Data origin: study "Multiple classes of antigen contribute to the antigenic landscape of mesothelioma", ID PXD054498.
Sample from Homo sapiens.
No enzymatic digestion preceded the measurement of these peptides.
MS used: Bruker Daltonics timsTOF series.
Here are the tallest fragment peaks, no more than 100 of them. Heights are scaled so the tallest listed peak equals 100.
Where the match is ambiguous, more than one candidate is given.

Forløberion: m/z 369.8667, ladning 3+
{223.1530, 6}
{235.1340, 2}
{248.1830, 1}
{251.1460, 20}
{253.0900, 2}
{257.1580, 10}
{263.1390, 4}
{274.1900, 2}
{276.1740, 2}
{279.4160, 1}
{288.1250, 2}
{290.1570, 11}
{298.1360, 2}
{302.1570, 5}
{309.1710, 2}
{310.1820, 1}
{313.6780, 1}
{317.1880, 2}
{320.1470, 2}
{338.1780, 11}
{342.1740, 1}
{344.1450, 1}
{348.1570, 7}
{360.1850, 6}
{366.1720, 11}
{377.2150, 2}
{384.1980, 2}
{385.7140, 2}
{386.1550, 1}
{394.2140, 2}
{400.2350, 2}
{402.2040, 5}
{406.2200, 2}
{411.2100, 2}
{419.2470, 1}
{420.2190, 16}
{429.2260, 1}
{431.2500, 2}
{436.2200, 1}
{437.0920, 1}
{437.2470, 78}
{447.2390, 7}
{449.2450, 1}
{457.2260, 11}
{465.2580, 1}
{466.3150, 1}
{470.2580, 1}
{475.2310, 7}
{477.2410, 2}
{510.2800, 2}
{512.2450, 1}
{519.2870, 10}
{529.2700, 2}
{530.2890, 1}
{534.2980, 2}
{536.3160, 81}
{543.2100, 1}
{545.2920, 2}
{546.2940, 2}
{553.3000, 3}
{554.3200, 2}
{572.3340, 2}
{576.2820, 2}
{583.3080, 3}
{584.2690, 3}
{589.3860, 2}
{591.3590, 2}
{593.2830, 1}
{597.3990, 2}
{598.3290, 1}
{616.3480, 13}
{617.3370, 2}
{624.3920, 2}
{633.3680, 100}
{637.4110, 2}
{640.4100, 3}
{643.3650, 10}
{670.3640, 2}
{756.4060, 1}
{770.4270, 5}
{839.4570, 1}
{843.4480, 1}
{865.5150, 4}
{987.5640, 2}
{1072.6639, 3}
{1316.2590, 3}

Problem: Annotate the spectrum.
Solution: y2 (274.1900) | y3 (437.2470) | y4 (536.3160) | y5 (633.3680) | y5++ (317.1880) | y6 (770.4270) | y6++ (385.7140) | y7++ (429.2260) | b2 (251.1460) | b3 (338.1780) | b4 (475.2310) | y2-NH3 (257.1580) | y3-NH3 (420.2190) | y4-NH3 (519.2870) | y5-NH3 (616.3480) | y7-H2O (839.4570) | b4-H2O (457.2260) | a2 (223.1530) | a3 (310.1820) | a4 (447.2390) | internal VY (263.1390) | internal PVY (360.1850)

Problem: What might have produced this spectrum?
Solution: HLSHPVYVR
ID confidence: 0.90

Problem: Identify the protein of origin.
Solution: Parafibromin (CDC73, Q6P1J9), residues 68 to 76.